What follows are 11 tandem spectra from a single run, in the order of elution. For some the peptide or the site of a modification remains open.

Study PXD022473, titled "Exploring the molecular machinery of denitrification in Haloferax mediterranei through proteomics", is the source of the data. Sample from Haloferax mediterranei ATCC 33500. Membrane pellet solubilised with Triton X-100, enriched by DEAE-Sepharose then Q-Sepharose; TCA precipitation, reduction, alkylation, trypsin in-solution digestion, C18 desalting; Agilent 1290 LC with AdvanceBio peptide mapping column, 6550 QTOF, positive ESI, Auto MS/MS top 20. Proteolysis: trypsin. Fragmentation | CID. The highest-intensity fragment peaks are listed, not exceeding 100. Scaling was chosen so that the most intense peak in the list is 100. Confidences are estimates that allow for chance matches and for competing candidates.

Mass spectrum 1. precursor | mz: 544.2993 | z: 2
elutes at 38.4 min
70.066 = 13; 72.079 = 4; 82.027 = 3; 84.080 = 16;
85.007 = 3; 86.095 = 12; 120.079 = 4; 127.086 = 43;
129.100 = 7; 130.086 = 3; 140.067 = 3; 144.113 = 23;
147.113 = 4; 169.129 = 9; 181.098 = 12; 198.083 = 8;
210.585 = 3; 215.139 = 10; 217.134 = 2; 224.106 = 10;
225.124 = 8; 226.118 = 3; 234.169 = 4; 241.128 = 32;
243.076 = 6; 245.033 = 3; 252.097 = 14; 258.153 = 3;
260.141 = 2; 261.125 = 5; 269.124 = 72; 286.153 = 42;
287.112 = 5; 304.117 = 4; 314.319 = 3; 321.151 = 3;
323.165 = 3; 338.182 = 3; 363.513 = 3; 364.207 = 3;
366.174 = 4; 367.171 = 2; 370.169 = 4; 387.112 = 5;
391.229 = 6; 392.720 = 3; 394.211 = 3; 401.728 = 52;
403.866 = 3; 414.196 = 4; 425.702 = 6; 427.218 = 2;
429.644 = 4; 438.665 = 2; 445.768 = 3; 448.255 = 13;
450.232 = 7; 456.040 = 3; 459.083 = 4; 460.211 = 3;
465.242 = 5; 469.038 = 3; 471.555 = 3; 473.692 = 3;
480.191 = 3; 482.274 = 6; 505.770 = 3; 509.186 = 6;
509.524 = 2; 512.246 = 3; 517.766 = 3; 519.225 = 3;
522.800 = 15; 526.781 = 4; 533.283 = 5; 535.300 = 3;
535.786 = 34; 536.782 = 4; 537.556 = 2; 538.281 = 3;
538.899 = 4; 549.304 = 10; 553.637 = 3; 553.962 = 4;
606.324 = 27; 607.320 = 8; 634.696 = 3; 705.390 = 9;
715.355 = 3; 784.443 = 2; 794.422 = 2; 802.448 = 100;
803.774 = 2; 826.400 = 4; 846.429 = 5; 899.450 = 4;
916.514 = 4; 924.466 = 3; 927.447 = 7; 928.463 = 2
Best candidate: K[Carbamyl]NPVGTGPFK
How sure: 0.90
PTMs: carbamylation on K1
Matched intensity: 55%
Measured neutral mass: 1086.584 Da
Fragment annotation:
y(8) 802.448
b(2)-NH3 269.124
y(8)++ 401.728
b(2) 286.153
p-NH3++ 535.786
y(6) 606.324
a(1) 144.113
Imm-K-NH3 84.080
y(4) 448.255
Imm-P 70.066
y(5) 549.304
y(7) 705.390
y(9)-NH3++ 450.232
b(4) 482.274
y(3) 391.229
b(4)-NH3 465.242
y(9)-NH3 899.450
Imm-V 72.079
y(1) 147.113
b(3)-NH3 366.174
Imm-F 120.079
y(8)-H2O++ 392.720
b(9)-NH3 924.466
y(1)-NH3 130.086
a(2) 258.153
p-H2O++ 535.300
b(8) 794.422
y(8)-H2O 784.443

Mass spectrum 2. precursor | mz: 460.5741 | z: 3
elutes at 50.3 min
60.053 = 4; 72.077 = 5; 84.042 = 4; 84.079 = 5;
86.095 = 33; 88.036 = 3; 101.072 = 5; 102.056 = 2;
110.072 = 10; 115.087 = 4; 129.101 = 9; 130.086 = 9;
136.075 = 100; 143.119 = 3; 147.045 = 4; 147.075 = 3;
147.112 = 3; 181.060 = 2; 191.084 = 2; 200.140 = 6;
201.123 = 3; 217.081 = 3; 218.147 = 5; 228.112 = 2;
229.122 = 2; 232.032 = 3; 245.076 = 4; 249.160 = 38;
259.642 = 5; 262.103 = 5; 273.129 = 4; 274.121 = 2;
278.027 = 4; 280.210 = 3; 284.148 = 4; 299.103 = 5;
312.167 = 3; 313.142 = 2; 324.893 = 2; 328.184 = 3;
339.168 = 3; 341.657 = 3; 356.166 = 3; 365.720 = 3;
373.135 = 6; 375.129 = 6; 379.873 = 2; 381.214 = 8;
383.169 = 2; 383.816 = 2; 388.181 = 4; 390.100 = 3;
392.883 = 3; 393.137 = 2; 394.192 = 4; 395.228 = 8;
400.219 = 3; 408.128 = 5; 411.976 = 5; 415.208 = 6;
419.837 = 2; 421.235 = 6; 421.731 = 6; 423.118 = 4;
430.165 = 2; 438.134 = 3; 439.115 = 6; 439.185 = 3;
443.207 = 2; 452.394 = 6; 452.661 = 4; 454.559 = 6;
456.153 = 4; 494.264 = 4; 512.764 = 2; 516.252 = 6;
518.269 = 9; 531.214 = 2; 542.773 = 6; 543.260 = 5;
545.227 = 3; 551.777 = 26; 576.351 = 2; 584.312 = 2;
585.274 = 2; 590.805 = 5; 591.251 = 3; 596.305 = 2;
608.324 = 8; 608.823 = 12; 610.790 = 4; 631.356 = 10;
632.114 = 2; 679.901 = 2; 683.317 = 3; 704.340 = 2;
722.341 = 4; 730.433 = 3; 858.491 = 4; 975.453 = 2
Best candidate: YIDEQVLHYAK isolated at M+1
How sure: 0.99
PTMs: none
Matched intensity: 60%
Measured neutral mass: 1378.700 Da (M+1 peak)
Fragment annotation:
Imm-Y 136.075
a(2) 249.160
Imm-L/I 86.095
y(9)++ 551.777
y(10)++ M+1 608.823
Imm-H 110.072
y(5) 631.356
y(4) 518.269
y(1)-NH3 130.086
y(1)-H2O 129.101
y(10)++ 608.324
y(3) 381.214
int. DEQ 373.135
y(2)-H2O 200.140
y(9)-H2O++ 542.773
y(7)-NH3++ 421.235
p-NH3+++ 454.559
y(2) 218.147
Imm-Q 101.072
y(9)-NH3++ 543.260
y(4)++ 259.642
y(8)++ 494.264
int. DE 245.076
y(7) 858.491
y(6) 730.433
y(2)-NH3 201.123
int. DE-CO 217.081
y(1) 147.112
y(6)++ 365.720
Imm-E 102.056

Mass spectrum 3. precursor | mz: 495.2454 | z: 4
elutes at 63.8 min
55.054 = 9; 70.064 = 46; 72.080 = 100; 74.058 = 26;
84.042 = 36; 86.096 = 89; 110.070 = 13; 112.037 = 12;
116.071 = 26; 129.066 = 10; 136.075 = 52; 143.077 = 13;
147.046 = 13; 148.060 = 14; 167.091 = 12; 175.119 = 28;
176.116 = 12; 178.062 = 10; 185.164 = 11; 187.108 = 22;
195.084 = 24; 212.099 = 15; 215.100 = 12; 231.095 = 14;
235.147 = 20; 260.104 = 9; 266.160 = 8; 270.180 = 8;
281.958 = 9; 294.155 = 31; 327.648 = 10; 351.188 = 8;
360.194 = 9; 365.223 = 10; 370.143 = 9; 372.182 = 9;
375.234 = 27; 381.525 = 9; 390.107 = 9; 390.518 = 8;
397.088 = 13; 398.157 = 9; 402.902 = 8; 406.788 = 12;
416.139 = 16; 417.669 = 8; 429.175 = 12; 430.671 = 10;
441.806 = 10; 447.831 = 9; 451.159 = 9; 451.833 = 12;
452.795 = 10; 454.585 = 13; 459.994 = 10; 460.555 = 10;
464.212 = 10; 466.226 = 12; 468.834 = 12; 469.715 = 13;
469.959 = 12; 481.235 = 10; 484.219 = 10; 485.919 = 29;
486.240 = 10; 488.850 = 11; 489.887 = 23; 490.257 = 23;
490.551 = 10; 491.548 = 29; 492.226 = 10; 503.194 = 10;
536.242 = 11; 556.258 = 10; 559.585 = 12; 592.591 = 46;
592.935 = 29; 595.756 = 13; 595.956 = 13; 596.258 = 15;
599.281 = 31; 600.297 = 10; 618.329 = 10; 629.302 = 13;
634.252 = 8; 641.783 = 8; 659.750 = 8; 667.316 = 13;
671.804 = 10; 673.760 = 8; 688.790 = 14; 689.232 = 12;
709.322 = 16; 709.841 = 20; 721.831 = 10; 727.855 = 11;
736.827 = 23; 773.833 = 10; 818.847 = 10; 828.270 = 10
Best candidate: GHVVLPGEAIGEYGADTVR with a potassium ion in place of a proton (+37.956 Da); the site is not settled
How sure: 0.90
Measured neutral mass: 1976.952 Da
Fragment annotation:
Imm-V 72.080
Imm-L/I 86.096
Imm-Y 136.075
Imm-P 70.064
b(3) 294.155
b(12)++ 599.281
y(1) 175.119
y(3) 375.234
b(2) 195.084
y(14)++ 736.827
y(4) 490.257
b(14)++ 709.322
Imm-H 110.070
a(2) 167.091
y(6) 618.329
y(9)++ 484.219
b(13)-H2O++ 671.804
y(6)-H2O 600.297
a(3) 266.160

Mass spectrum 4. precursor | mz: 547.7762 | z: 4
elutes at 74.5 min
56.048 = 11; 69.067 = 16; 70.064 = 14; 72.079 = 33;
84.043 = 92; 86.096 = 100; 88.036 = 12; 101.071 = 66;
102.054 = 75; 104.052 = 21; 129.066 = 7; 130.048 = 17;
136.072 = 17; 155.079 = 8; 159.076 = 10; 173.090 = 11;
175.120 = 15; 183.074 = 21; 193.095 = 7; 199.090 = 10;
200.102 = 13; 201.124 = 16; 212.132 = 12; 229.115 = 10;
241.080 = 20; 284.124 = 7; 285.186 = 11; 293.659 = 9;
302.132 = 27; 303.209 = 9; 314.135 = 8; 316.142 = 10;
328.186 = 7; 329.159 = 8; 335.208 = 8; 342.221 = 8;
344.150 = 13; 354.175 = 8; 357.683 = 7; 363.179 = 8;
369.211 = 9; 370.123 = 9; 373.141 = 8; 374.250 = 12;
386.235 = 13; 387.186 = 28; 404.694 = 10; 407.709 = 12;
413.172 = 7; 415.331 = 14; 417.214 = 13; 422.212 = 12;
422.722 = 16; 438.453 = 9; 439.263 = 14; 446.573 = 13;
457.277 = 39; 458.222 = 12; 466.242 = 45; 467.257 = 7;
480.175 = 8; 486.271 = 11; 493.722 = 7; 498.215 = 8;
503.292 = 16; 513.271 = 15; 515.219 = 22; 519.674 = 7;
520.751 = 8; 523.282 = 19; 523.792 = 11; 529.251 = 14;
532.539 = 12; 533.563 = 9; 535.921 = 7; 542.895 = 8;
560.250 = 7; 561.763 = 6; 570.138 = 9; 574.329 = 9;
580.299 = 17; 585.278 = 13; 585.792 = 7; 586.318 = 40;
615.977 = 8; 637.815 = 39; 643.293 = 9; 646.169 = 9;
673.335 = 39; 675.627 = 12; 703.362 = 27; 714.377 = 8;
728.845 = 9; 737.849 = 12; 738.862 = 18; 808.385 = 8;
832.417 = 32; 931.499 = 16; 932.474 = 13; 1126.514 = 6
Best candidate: [Carbamyl]-IKTAEQEADDIVEEAEAKR
How sure: 0.90
PTMs: carbamylation on the N-terminus
Matched intensity: 53%
Measured neutral mass: 2187.076 Da
Fragment annotation:
Imm-L/I 86.096
Imm-E-H2O 84.043
Imm-E 102.054
Imm-Q 101.071
y(8)++ 466.242
b(5) 586.318
y(12)++ 673.335
y(11)++ 637.815
b(4) 457.277
Imm-V 72.079
y(7) 832.417
int. TAE 302.132
y(6) 703.362
y(10)++ 580.299
y(4) 503.292
y(8) 931.499
y(1) 175.120
b(4)-H2O 439.263
b(3) 386.235
b(7)++ 422.212
y(13)++ 737.849
y(7)-H2O++ 407.709
y(3) 374.250
y(4)-NH3 486.271
y(5) 574.329
y(13)-H2O++ 728.845
b(5)++ 293.659
b(3)-NH3 369.211
y(2) 303.209
b(6) 714.377
int. TAE-H2O 284.124
int. DIV 328.186
b(10)-H2O 1126.514

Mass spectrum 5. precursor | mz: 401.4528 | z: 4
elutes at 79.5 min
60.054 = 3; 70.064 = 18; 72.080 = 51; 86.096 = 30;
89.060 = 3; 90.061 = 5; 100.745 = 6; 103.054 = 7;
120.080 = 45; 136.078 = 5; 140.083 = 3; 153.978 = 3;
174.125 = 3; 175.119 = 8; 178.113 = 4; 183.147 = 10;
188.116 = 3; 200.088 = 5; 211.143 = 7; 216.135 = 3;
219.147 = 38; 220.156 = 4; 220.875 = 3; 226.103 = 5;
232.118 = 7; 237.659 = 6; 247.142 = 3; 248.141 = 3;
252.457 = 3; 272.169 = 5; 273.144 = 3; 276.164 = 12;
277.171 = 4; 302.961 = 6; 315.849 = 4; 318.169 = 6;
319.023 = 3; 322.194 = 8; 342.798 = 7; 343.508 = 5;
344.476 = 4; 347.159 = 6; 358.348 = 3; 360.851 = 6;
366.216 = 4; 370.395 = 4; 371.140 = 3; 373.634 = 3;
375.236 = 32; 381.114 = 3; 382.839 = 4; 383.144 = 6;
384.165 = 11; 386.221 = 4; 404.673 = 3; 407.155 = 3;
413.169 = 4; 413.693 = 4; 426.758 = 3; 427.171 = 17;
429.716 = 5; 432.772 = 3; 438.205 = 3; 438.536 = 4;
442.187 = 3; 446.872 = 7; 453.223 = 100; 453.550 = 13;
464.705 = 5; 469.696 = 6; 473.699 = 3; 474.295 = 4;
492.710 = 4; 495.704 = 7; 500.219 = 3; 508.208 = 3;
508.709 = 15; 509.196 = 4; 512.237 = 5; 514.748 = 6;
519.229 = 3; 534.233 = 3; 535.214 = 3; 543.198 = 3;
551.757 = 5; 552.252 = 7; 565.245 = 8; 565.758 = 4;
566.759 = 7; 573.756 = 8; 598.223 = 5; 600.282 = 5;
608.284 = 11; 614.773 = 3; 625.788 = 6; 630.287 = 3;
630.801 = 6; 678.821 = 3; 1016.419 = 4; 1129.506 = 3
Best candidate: FVPLDNEYLVVTR, carrying a calcium ion in place of two protons (+37.947 Da) at an undetermined site
How sure: 0.60
Measured neutral mass: 1601.782 Da
Fragment annotation:
Imm-V 72.080
Imm-F 120.080
a(2) 219.147
y(3) 375.236
Imm-L/I 86.096
Imm-P 70.064
y(2) 276.164
y(9)++ 573.756
y(9)-NH3++ 565.245
y(1) 175.119
y(4)++ 237.659
Imm-Y 136.078
b(8) 1016.419
y(4) 474.295
y(11)++ 678.821
b(9) 1129.506
b(2) 247.142
int. NEY 407.155

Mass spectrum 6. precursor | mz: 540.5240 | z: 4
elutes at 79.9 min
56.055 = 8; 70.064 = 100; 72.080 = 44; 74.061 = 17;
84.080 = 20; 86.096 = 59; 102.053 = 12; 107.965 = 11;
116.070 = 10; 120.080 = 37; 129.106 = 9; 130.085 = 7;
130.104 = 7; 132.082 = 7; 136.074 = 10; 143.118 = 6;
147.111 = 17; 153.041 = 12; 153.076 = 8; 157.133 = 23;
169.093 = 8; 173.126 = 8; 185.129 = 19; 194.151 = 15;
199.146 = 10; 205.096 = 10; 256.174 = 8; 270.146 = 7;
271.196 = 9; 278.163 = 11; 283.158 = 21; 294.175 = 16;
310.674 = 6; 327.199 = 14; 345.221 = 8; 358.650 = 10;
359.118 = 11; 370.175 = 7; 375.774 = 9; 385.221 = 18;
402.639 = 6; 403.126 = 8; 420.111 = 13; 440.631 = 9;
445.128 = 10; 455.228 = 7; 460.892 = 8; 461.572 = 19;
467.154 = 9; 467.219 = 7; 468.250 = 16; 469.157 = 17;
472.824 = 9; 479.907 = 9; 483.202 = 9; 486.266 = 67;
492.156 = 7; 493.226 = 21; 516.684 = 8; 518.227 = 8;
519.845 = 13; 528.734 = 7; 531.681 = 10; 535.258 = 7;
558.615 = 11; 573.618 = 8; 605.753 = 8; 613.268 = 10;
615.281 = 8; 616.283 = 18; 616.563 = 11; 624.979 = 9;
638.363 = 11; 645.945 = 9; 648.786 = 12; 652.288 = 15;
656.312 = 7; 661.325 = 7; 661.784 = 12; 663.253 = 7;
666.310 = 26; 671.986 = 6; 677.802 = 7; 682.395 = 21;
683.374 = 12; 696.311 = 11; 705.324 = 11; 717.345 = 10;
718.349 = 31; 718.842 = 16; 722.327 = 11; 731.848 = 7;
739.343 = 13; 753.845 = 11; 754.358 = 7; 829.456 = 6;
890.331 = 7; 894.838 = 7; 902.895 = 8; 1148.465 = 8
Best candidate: RVETPVFTSVGNVVNDEFK plus a sodium ion in place of a proton (+21.982 Da), site not determined
How sure: 0.35
Measured neutral mass: 2158.067 Da
Fragment annotation:
Imm-P 70.064
b(4) 486.266
Imm-V 72.080
b(2)-NH3++ 120.080
b(6) 682.395
b(5)-H2O++ 283.158
Imm-K-NH3 84.080
b(3) 385.221
y(1) 147.111
y(1)++ 74.061
b(4)-H2O 468.250
y(13)++ 739.343
Imm-E 102.053
b(2) 256.174
y(11)++ 615.281
y(1)-NH3 130.085
b(7) 829.456

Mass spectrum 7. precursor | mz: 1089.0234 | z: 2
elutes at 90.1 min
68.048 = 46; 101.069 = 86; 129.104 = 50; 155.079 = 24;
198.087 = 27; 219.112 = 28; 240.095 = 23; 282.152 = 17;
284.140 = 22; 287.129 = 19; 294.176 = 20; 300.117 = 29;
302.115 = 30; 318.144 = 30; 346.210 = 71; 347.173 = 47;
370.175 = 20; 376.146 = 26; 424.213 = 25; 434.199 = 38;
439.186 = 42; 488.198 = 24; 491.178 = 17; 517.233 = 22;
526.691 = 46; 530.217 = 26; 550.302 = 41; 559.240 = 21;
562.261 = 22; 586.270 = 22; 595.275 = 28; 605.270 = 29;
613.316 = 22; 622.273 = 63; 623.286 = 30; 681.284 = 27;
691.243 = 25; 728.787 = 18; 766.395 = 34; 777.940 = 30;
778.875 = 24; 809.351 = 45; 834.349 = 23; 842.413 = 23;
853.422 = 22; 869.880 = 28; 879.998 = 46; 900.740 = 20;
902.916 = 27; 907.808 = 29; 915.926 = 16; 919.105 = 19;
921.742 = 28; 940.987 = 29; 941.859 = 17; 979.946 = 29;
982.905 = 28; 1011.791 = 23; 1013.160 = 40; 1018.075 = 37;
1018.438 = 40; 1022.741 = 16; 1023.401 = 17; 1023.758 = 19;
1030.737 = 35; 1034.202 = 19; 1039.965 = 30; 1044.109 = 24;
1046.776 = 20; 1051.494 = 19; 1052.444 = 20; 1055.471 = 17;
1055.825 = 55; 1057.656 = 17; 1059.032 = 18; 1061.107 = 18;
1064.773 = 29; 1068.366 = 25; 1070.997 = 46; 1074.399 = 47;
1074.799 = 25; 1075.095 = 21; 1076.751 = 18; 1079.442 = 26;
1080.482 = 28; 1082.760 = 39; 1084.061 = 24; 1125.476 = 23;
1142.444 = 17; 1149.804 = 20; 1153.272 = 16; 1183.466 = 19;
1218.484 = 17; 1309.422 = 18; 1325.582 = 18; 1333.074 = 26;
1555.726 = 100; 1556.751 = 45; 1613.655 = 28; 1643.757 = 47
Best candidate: FAQSTSPDYDLVSCIGFAQK
How sure: 0.70
Measured neutral mass: 2176.032 Da
Fragment annotation:
y(14) 1555.726
Imm-Q 101.069
y(3) 346.210
b(6) 622.273
b(3) 347.173
y(5) 550.302
b(4) 434.199
y(7) 766.395
y(18)++ 979.946
p-NH3++ 1080.482
b(2) 219.112
b(8) 834.349
y(8) 853.422
b(5)-H2O 517.233
y(17)++ 915.926

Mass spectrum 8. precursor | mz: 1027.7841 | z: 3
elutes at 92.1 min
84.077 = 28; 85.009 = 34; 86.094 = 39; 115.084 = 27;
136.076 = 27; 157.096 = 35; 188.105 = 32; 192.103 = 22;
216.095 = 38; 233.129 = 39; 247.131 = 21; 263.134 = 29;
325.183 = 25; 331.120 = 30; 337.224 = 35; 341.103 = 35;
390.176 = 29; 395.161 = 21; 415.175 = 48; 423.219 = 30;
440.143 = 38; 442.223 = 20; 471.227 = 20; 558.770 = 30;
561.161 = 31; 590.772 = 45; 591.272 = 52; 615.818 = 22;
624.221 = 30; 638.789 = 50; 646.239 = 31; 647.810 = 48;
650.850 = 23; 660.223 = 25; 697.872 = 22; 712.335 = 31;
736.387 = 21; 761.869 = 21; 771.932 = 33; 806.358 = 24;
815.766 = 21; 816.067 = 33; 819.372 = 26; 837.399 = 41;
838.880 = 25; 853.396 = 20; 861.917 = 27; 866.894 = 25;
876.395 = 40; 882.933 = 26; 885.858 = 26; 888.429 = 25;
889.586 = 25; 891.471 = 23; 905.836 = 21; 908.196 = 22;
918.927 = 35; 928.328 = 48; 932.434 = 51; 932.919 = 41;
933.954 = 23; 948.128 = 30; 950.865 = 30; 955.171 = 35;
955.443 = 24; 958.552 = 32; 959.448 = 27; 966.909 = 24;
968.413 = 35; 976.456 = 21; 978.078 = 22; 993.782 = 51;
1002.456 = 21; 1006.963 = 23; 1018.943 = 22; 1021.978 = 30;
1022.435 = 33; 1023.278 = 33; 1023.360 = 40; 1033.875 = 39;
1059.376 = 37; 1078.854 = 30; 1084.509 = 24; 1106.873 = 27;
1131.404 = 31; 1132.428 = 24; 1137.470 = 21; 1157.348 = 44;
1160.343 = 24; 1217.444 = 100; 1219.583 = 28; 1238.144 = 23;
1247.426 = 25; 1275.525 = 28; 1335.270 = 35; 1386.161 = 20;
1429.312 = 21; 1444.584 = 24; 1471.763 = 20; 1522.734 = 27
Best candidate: no peptide assigned
Measured neutral mass: 3080.330 Da

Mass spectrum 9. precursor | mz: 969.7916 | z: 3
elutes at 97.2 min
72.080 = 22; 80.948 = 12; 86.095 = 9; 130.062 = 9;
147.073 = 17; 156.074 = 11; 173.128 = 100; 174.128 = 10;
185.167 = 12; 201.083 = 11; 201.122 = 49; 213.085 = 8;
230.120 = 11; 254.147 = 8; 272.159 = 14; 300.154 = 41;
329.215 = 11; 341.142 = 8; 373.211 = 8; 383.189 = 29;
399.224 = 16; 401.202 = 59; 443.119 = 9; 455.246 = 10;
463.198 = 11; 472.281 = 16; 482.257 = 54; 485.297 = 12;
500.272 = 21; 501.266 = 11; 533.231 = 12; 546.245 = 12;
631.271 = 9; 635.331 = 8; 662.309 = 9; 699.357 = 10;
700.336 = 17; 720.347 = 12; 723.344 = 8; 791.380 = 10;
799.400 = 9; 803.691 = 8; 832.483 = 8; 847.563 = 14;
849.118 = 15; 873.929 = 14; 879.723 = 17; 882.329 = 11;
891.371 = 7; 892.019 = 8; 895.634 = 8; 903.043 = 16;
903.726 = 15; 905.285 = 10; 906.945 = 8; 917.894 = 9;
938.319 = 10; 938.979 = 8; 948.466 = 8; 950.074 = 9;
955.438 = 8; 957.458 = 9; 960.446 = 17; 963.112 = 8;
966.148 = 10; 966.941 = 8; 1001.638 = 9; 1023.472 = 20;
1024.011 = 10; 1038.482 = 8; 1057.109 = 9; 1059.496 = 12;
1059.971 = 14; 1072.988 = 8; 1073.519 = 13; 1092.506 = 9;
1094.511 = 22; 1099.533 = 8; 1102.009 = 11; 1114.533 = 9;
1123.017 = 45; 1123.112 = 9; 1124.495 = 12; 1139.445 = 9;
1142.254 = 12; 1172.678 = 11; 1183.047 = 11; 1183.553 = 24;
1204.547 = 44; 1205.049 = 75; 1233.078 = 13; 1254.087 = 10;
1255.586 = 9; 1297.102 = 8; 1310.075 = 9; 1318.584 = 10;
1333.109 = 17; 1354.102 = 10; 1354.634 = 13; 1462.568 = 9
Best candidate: none found
Measured neutral mass: 2906.353 Da

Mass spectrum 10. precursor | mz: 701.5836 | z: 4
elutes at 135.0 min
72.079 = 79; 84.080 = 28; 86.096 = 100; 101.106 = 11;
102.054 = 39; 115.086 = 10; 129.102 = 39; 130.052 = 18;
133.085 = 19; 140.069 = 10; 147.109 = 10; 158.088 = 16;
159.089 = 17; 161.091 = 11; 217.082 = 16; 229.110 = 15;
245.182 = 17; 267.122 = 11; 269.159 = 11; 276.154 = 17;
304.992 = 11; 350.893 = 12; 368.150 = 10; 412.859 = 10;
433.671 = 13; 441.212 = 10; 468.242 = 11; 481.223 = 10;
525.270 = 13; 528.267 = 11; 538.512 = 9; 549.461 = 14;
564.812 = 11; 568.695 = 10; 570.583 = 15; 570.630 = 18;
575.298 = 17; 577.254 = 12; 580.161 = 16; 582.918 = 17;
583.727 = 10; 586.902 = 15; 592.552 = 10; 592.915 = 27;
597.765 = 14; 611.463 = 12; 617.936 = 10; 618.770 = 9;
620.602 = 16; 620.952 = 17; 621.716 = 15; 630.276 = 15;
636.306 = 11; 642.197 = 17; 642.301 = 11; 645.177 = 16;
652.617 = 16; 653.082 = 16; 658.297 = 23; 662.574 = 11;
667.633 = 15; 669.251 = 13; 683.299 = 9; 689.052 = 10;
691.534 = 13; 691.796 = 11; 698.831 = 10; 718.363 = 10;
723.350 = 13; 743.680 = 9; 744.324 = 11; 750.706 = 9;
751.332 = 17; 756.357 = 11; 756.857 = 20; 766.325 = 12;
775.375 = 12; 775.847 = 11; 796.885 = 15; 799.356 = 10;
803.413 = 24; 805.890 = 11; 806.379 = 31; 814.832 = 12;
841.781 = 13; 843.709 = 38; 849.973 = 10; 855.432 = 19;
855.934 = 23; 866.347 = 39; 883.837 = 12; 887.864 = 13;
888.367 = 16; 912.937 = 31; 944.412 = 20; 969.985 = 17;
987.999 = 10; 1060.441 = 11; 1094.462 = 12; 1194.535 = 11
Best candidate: KTGGYEDDLDVVDISELIVEALDEK, carrying a calcium ion in place of two protons (+37.947 Da) at an undetermined site
How sure: 0.90
Measured neutral mass: 2802.305 Da
Fragment annotation:
Imm-L/I 86.096
Imm-V 72.079
y(1)-H2O 129.102
b(8) 866.347
Imm-E 102.054
y(16)++ 912.937
Imm-K-NH3 84.080
y(7) 803.413
y(15)++ M+1 855.934
b(17)++ 944.412
y(15)++ 855.432
y(2) 276.154
y(5) 575.298
b(7) 751.332
b(16)++ M+1 888.367
y(14)-H2O++ 796.885
b(8)++ 433.671
b(16)++ 887.864
b(10) 1094.462
b(3)-H2O 269.159
b(6) 636.306
y(14)++ 805.890
y(11)++ 642.301
a(1) 101.106
y(13)++ 756.357
y(1) 147.109
b(9)-H2O++ 481.223

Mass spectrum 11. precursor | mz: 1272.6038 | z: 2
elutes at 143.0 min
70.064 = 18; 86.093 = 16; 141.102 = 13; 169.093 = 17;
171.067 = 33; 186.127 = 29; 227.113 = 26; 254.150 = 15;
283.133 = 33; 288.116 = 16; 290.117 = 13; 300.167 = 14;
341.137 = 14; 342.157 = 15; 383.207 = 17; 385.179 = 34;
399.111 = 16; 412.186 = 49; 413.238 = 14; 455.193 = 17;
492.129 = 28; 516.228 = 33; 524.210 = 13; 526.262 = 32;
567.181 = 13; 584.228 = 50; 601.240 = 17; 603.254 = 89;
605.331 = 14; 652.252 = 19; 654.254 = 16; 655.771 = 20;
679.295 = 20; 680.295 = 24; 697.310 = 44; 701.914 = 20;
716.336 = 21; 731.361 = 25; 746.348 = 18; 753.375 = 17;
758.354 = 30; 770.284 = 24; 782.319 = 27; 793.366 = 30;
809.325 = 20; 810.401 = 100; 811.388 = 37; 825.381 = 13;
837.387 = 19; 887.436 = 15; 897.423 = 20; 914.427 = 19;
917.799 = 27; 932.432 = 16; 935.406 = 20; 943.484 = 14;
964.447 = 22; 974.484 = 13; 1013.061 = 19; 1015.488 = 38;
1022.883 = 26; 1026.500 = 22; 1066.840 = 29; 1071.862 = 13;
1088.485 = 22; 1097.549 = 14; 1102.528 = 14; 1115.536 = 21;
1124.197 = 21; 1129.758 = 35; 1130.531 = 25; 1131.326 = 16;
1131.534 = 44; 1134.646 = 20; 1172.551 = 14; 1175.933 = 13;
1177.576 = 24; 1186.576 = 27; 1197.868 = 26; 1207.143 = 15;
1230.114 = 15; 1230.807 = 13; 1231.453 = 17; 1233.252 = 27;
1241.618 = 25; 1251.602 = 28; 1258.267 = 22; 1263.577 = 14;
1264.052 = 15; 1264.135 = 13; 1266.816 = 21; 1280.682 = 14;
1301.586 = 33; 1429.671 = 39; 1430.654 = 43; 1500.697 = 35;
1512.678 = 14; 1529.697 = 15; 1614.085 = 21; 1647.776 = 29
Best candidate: GDPANEILSFAGEIDADLISMGTHA
How sure: 0.99
PTMs: none
Matched intensity: 39%
Measured neutral mass: 2543.193 Da
Fragment annotation:
b(8) 810.401
y(6) 603.254
b(6) 584.228
b(7) 697.310
y(14) 1429.671
y(10) 1015.488
y(15) 1500.697
y(4) 385.179
y(5) 516.228
b(13) 1301.586
b(8)-NH3 793.366
y(16) 1647.776
y(23)++ 1186.576
y(2) 227.113
y(11) 1130.531
y(23)-H2O++ 1177.576
b(7)-NH3 680.295
b(10)-H2O 1026.500
y(7) 716.336
b(11) 1115.536
b(9) 897.423
b(7)-H2O 679.295
Imm-P 70.064
b(5) 455.193
b(15) 1529.697
p-H2O++ 1263.577
b(12) 1172.551
y(21)++ 1102.528
int. ADLI 413.238
b(15)-NH3 1512.678
int. MGT 290.117